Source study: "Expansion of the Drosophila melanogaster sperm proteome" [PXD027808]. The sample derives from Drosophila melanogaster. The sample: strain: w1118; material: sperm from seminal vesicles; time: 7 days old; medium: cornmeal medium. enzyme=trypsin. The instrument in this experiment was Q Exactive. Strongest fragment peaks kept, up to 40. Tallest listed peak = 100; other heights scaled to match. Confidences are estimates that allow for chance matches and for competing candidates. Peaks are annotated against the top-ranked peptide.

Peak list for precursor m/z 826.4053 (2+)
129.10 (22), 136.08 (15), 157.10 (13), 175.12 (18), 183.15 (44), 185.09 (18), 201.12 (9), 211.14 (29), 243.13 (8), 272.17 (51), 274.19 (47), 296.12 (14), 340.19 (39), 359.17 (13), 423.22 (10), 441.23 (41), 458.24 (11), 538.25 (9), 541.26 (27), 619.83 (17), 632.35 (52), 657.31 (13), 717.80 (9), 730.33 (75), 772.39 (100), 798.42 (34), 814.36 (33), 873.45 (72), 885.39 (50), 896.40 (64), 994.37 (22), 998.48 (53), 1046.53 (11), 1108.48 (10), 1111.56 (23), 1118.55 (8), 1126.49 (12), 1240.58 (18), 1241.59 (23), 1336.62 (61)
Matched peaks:
y8: 814.36
y9: 885.39
y10: 998.48
y11: 1111.56
y12: 1240.58
b2: 185.09
b5: 541.26
y1-H2O: 129.10
a2: 157.10
Imm-Y: 136.08
y12 iso1: 1241.59
Best match: SPNLEILAGGTYSDSK - good, 90%
Monoisotopic mass: 1650.8101 Da | Error: -8.5 ppm | Precursor neutral mass: 1650.796 Da | Order not fixed by the main ion series: S1-P2, N3-L4, G9-K16